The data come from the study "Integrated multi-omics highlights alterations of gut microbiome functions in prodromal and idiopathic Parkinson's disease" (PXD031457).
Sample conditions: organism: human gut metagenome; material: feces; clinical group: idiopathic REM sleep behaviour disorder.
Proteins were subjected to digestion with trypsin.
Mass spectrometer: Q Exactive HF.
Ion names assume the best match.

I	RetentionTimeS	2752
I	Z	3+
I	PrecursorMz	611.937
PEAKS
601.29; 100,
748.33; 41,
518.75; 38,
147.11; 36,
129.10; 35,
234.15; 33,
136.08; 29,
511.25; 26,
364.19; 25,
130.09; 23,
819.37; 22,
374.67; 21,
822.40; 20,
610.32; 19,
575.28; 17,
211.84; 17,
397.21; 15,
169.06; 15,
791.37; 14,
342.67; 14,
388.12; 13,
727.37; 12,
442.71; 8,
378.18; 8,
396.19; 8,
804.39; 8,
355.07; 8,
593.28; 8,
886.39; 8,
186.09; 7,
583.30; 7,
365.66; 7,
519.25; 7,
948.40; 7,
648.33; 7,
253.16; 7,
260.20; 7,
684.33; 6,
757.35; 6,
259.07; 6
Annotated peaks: 129.10: y1-H2O, 130.09: y1-NH3, 136.08: Imm-Y, 147.11: y1, 234.15: y2, 253.16: b2-NH3, 365.66: b6-H2O(2+), 374.67: b6(2+), 397.21: y3, 511.25: y4, 601.29: b5, 610.32: y5, 684.33: b6-CH4SO, 748.33: b6, 757.35: y6, 791.37: a7, 819.37: b7, 822.40: y7-CH4SO, 886.39: y7, 948.40: b8
Candidate: IRDTDM[+15.9949]AEEM[+15.9949]VNYSK
Confidence in the match: 0.99
Other candidates: nothing close
Calculated monoisotopic mass: 1832.7921 Da; Bonds covered: 10 of 14; Observed mass: 1832.789 Da